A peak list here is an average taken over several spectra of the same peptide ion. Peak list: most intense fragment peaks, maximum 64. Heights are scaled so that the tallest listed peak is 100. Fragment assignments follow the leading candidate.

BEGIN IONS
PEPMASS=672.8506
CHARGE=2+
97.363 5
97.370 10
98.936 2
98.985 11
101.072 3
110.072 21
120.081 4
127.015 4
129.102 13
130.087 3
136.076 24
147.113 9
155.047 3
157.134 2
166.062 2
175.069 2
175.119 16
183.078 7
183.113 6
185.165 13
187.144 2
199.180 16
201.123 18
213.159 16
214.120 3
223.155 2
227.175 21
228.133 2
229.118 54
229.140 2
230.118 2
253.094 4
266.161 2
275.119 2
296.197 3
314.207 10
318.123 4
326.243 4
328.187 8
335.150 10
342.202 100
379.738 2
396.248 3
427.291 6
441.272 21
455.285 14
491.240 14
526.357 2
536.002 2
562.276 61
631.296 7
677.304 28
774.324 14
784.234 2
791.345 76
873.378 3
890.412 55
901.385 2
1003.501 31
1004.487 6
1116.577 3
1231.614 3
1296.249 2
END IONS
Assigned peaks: y1 (175.119), int(LV-CO) (185.165), int(IL-CO) (199.180), a2 (201.123), int(LV) (213.159), int(VN) (214.120), int(IL) (227.175), int(AGV) (228.133), b2 (229.118), b2+i (230.118), a3 (314.207), y2-NH3 (318.123), int(ILV) (326.243), y2 (335.150), b3 (342.202), a4 (427.291), int(DILV) (441.272), b4 (455.285), y4 (491.240), y5 (562.276), y6 (677.304), y7-NH3 (774.324), y7 (791.345), y8 (890.412), y9 (1003.501), y9+i (1004.487), y10 (1116.577), y11 (1231.614)
Best hit: IDILVNN[Deamidated]AGVC[Carbamidomethyl]R, high, 99%
PTMs: deamidation on N7 and carbamidomethylation on C11 | Calculated monoisotopic mass: 1343.6867 Da | Matched intensity: 77% | Bonds covered: 10 of 11 | Source protein: Oxidoreductase UcpA (ucpA, P37440) | Location: 83-94 | Residues whose order the peaks leave open: G9-V10

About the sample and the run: The sample was obtained from Escherichia coli. Fragment ions were generated by HCD.